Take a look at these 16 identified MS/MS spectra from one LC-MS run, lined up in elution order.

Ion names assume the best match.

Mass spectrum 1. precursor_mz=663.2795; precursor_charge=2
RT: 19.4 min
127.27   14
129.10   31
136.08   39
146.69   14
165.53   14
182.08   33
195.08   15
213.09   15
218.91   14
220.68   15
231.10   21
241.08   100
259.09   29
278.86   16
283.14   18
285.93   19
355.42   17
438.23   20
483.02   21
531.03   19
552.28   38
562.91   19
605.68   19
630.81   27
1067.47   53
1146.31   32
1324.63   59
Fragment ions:
y1 182.08
y4 438.23
y5 552.28
y9 1067.47
b2 259.09
b2-H2O 241.08
a2 231.10
immonium Y 136.08
Proposed peptide: EEEEQENGKAY [0.90]

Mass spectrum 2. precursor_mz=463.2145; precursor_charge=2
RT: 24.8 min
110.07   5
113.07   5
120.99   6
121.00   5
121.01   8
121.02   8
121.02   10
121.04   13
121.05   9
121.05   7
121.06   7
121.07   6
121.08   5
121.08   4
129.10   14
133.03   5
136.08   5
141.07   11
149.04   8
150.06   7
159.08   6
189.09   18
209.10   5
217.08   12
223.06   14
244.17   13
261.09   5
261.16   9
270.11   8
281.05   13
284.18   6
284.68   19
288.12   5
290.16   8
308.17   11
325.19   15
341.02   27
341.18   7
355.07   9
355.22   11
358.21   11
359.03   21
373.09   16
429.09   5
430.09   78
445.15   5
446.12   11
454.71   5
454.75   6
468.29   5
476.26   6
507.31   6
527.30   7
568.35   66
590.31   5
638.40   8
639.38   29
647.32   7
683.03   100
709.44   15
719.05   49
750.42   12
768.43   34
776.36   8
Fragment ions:
y1 150.06
b2 209.10
b3 308.17
b5 476.26
b6 590.31
b7 647.32
b8 776.36
y2-H2O 261.09
b3-H2O 290.16
immonium H 110.07
Proposed peptide: HAVPANGEM [0.90]

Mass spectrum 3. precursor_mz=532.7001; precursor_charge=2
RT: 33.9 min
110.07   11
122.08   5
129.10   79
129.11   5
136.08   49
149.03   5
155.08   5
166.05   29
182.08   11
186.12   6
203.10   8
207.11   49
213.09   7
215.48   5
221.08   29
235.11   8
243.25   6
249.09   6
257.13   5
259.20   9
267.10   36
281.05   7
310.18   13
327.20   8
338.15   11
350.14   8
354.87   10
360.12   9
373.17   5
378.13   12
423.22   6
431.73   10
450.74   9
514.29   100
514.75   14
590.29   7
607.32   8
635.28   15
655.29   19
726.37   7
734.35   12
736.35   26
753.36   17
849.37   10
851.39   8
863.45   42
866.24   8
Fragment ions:
y1 166.05
y2 267.10
b2 235.11
b3 350.14
y2-CH4SO 203.10
y2-H2O 249.09
y3-H2O 378.13
a2 207.11
immonium Y 136.08
Proposed peptide: AYDSTMETM[Oxidation] [0.99]

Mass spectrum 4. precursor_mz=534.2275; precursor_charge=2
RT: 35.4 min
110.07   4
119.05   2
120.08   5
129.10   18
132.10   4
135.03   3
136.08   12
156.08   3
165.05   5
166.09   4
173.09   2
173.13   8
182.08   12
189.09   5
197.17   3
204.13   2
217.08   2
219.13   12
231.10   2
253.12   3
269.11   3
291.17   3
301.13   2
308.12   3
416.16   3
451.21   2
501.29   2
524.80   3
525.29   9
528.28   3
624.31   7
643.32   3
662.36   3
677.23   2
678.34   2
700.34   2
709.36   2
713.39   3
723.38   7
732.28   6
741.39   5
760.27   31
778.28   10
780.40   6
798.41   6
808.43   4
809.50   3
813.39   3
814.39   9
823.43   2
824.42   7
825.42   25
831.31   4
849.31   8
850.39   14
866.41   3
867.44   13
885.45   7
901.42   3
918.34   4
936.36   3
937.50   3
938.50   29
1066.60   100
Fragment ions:
y1 132.10
y2 219.13
b2 301.13
b3 416.16
b5 677.23
b6 778.28
b7 849.31
b8 936.36
b6-H2O 760.27
b7-H2O 831.31
b8-H2O 918.34
immonium H 110.07
immonium Y 136.08
Proposed peptide: HYDM[Oxidation]NTASL [0.99]
Another precursor seems to contribute: EEVRQVGSY/2 at m/z 533.76, with y1 182.08, y2 269.11, y6 709.36, b6 741.39, b7 798.41, y7 808.43, b8 885.45

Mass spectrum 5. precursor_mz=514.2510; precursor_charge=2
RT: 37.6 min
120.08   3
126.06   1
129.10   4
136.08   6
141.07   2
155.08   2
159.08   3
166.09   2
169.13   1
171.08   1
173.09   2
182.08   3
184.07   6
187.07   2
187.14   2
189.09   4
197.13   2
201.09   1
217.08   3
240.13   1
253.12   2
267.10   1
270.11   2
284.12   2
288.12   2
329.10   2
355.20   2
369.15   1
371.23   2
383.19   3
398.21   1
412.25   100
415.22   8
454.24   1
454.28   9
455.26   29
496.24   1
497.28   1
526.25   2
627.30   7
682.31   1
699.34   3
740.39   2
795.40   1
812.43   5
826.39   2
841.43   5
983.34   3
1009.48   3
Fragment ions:
y1 182.08
y4 526.25
y5 627.30
y6 740.39
y7 841.43
b2 187.07
b3 288.12
b3-H2O 270.11
b4-H2O 383.19
a2 159.08
immonium Y 136.08
Proposed peptide: GETITSEKY [0.90]

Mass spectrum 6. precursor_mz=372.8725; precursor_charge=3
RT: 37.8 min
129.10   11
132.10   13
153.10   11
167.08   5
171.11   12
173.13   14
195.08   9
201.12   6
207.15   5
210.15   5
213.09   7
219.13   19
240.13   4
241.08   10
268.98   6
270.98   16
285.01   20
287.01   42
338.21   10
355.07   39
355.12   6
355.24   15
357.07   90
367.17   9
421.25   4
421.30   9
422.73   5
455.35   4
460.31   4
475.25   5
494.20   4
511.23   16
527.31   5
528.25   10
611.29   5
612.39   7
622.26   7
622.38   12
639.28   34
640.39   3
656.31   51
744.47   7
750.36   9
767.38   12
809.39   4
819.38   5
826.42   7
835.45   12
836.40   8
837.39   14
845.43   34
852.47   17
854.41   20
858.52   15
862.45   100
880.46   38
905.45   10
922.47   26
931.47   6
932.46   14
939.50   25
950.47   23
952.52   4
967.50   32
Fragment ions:
y1 132.10
y2 219.13
y4 460.31
y6 744.47
y7 858.52
y2-H2O 201.12
y7-NH3^2+ 421.25
b2-H2O 241.08
b3-H2O 355.12
b4-H2O 511.23
b5-H2O 639.28
b6-H2O 767.38
b7-H2O 880.46
b8-H2O 967.50
int. NRQK 527.31
int. ENRQ 528.25
Proposed peptide: EENRQKLSL [0.99]

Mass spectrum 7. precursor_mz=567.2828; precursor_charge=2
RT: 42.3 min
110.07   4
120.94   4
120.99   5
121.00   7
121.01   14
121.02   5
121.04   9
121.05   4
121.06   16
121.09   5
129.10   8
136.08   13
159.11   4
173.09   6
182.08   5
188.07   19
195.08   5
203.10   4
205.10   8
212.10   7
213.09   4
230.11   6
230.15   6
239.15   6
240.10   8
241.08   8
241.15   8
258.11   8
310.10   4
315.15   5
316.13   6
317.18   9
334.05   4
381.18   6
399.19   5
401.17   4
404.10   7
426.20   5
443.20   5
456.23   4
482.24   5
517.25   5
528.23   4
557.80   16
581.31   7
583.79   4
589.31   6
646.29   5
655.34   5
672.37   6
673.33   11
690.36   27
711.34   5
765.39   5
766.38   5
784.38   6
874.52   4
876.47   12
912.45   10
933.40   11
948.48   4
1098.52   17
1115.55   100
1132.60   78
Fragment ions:
y1 205.10
y4 589.31
y5 690.36
y7 876.47
b2 258.11
y2-H2O 315.15
y2-NH3 316.13
y3-H2O 443.20
y5-NH3 673.33
b2-H2O 240.10
b2-NH3 241.08
b4-H2O 426.20
b5-NH3 528.23
b6-H2O 655.34
b7-NH3 784.38
b8-NH3 912.45
b8-H2O^2+ 456.23
a2 230.11
Proposed peptide: QESVTKQQW [0.99]

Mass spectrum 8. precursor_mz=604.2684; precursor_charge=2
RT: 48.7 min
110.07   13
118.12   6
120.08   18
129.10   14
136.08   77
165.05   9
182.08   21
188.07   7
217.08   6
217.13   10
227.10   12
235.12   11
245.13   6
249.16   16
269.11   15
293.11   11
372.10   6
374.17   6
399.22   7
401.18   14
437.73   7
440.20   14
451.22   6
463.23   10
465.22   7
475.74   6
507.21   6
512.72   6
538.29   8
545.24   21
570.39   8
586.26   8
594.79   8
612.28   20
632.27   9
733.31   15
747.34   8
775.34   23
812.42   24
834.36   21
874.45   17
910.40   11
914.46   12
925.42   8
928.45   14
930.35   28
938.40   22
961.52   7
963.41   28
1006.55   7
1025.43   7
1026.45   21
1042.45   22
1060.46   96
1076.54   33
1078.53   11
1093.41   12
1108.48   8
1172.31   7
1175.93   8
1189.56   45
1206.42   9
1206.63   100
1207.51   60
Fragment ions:
y1 182.08
y4 545.24
y5 632.27
y6 733.31
y7 834.36
y8 963.41
y9 1060.46
b2 245.13
b3 374.17
b9 1026.45
y2-H2O 293.11
y9-H2O 1042.45
a2 217.13
immonium H 110.07
immonium F 120.08
immonium Y 136.08
Proposed peptide: FPETTSPHEY [0.99]

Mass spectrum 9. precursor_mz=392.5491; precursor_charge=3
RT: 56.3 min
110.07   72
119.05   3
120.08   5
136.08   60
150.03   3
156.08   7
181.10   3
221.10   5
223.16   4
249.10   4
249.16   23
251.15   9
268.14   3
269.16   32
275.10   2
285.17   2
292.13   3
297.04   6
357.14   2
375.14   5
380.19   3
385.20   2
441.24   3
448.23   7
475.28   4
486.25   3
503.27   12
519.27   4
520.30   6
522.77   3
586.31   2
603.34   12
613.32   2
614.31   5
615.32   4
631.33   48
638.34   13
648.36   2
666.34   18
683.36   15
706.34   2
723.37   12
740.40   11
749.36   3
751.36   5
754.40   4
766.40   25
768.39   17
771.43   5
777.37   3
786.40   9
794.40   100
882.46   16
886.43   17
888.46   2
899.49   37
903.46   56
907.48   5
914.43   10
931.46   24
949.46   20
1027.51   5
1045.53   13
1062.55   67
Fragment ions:
y2 269.16
y6 771.43
y7 899.49
y8 1062.55
b7 907.48
b8^2+ 522.77
y2-H2O 251.15
y3-NH3 380.19
y6-NH3 754.40
y7-NH3 882.46
y8-NH3 1045.53
b8-NH3 1027.51
a2 249.16
int. YQR 448.23
int. QRAF 503.27
int. YQRA 519.27
immonium H 110.07
immonium F 120.08
immonium Y 136.08
Proposed peptide: LYQRAFQHL [0.99]

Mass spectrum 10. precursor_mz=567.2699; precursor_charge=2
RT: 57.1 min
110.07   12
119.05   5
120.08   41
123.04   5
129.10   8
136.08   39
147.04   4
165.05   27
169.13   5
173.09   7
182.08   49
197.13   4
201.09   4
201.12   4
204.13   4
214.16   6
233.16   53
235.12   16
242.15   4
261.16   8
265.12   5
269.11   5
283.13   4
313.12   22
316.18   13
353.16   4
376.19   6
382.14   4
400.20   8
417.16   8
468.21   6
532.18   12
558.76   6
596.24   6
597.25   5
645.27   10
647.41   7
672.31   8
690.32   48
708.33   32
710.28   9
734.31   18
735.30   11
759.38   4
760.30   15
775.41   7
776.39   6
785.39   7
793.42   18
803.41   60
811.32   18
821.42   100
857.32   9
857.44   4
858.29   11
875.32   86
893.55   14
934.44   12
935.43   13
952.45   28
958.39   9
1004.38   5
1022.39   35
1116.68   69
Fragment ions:
y1 182.08
y2 313.12
b2 235.12
b7 708.33
b8 821.42
b9 952.45
b3-H2O 316.18
b7-H2O 690.32
b8-H2O 803.41
b9-H2O 934.44
a8 793.42
precursor-NH3^2+ 558.76
immonium H 110.07
immonium Y 136.08
Proposed peptide: HPVSEGTLMY [0.90]
Another precursor seems to contribute: LFDDIDHNM[Oxidation]/2 at m/z 568.24, with b2 261.16, b3 376.19, y3 417.16, y4 532.18, y5 645.27, y6 760.30, y7 875.32, y8 1022.39

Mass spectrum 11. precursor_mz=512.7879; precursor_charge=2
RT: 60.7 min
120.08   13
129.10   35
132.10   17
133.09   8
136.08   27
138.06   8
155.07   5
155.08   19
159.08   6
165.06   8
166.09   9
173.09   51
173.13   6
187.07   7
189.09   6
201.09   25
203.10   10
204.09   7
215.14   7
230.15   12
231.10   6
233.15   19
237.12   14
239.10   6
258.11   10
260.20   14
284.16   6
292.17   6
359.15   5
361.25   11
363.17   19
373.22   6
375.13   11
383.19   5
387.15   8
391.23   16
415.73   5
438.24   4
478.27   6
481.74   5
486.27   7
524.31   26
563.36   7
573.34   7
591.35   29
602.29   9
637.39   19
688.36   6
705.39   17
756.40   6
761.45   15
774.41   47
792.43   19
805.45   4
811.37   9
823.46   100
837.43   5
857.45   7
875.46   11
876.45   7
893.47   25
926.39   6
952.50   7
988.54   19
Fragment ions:
y1 132.10
y2 233.15
b2 292.17
b3 391.23
b4 478.27
b5 591.35
b6 705.39
b7 792.43
b8 893.47
y2-H2O 215.14
b3-H2O 373.22
b5-H2O 573.34
b6-NH3 688.36
b7-H2O 774.41
b8-H2O 875.46
b8-NH3 876.45
b8-H2O^2+ 438.24
a5 563.36
immonium Y 136.08
Proposed peptide: KYVSINSTL [0.99]
Another precursor seems to contribute: AEGEIYTKL/2 at m/z 512.27, with b2 201.09, b3 258.11, y2 260.20, y3 361.25, b4 387.15, y4 524.31, y5 637.39, y7 823.46, y8 952.50

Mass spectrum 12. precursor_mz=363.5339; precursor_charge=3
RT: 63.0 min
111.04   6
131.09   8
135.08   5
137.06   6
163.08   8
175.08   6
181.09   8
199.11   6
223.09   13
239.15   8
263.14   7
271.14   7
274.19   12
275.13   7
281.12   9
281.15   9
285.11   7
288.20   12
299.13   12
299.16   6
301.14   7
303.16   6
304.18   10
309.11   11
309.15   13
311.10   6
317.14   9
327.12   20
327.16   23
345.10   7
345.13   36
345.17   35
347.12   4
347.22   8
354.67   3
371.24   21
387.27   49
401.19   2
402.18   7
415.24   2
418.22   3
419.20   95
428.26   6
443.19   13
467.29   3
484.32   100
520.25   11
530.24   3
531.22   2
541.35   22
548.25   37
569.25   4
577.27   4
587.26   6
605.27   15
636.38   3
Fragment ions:
y2 288.20
y3 387.27
y4 484.32
y5 541.35
b2 304.18
b3 419.20
b4 548.25
b5 605.27
y4-NH3 467.29
b3-NH3 402.18
b4-H2O 530.24
b4-NH3 531.22
b5-H2O 587.26
a4 520.25
a5 577.27
Proposed peptide: RFDEGPVRL [0.99]

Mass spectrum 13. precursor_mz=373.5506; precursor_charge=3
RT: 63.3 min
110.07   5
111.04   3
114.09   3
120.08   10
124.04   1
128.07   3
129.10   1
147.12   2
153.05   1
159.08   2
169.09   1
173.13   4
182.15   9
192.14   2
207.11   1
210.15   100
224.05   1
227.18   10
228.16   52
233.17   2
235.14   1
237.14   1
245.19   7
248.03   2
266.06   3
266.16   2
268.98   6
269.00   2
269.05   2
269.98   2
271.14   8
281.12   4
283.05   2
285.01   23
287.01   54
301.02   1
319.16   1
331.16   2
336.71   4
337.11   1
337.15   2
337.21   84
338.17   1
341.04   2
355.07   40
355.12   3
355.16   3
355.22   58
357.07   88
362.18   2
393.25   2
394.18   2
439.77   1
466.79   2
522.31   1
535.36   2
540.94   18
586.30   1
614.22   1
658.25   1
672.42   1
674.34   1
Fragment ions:
y4 535.36
y5 672.42
y5^2+ 336.71
y6^2+ 393.25
y7^2+ 466.79
y8-H2O^2+ 522.31
a2 159.08
immonium H 110.07
immonium F 120.08
Proposed peptide: GEFLHKKLF [0.90]

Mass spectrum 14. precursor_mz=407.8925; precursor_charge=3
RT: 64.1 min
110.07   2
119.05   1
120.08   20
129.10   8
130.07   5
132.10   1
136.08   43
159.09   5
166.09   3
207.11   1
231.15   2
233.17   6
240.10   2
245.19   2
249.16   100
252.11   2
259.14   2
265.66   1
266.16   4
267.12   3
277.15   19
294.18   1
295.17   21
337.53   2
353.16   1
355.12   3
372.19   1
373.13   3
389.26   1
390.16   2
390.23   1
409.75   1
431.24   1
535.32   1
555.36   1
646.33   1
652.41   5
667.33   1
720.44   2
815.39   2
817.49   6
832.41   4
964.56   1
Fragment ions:
y1 166.09
y5 535.32
y7 720.44
y8 817.49
y9 964.56
b2-H2O 240.10
immonium F 120.08
Proposed peptide: QEFPGKGKALF [0.90]
Another precursor seems to contribute: KFIWTNHKF/3 at m/z 407.56, with y2 294.18, b3 389.26, y3 431.24, y5 646.33, y6 832.41

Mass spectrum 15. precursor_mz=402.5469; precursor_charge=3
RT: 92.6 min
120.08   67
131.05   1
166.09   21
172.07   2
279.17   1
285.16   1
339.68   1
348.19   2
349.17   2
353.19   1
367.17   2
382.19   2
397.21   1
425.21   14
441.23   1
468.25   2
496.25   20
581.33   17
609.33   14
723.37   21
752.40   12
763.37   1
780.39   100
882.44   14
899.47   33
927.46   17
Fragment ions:
y1 166.09
y2 279.17
b3 425.21
b4 496.25
b5 609.33
b6 723.37
b7 780.39
b8 927.46
b6-H2O^2+ 353.19
b7-NH3 763.37
b7-NH3^2+ 382.19
a3 397.21
a4 468.25
a5 581.33
a7 752.40
a8 899.47
int. NG 172.07
int. ING 285.16
immonium F 120.08
Proposed peptide: RMHAINGFLF [0.99]

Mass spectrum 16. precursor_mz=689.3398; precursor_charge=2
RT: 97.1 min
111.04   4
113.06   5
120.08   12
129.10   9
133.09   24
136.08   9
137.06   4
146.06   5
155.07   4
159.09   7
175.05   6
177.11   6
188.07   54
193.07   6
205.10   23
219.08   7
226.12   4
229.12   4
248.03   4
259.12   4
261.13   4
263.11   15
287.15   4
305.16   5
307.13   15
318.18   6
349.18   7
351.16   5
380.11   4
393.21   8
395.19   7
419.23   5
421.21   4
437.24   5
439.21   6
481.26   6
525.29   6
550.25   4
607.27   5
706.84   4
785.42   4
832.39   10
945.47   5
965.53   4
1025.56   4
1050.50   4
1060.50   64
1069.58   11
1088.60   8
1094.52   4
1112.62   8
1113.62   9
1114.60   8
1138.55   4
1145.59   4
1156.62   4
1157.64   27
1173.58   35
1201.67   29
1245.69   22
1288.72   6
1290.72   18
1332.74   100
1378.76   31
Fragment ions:
y1 205.10
y2 318.18
b3 421.21
b4 550.25
b5 607.27
b7 832.39
b8 945.47
b9 1060.50
b10 1173.58
a3 393.21
a10 1145.59
immonium Y 136.08
immonium W 159.09
Proposed peptide: KEYEGPQLDIW [0.99]

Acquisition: Sample origin: Homo sapiens. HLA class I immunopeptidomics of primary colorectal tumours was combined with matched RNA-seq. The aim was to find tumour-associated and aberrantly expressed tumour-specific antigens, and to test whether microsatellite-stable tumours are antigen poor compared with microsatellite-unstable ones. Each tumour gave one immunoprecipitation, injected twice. Experimental condition: material: primary tumor tissue (sigmoid colon); clinical group: colon adenocarcinoma; extract: HLA class I peptides (W6/32 immunoprecipitation). The peptides were measured without protease digestion. The instrument was Orbitrap Ascend.